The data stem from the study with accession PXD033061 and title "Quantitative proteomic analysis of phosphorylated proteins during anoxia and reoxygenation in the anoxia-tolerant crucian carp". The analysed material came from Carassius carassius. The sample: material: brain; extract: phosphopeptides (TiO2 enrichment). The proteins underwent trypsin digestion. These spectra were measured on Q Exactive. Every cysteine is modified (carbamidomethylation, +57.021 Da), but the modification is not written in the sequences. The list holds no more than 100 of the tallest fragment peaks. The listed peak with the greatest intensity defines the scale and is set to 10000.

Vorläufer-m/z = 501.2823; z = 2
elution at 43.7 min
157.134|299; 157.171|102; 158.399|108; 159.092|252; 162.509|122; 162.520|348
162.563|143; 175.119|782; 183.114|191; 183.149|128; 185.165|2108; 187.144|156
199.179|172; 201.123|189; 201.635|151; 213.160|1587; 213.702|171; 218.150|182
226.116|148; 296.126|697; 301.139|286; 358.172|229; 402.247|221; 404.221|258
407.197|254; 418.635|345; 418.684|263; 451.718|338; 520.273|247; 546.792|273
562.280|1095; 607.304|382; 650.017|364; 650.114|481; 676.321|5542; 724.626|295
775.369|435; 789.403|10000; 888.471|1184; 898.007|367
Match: IVINCGGIR (99%)
Mods: only the fixed ones
Calculated monoisotopic mass: 1000.5488 Da
Error: +1.3 ppm
Share of listed intensity explained: 73%
Precursor neutral mass: 1000.550 Da
Order not fixed by the main ion series: G6-I8
Peak labels: 175.119 is y1 | 185.165 is a2 | 213.160 is b2 | 402.247 is y4 | 562.280 is y5 | 676.321 is y6 | 789.403 is y7 | 888.471 is y8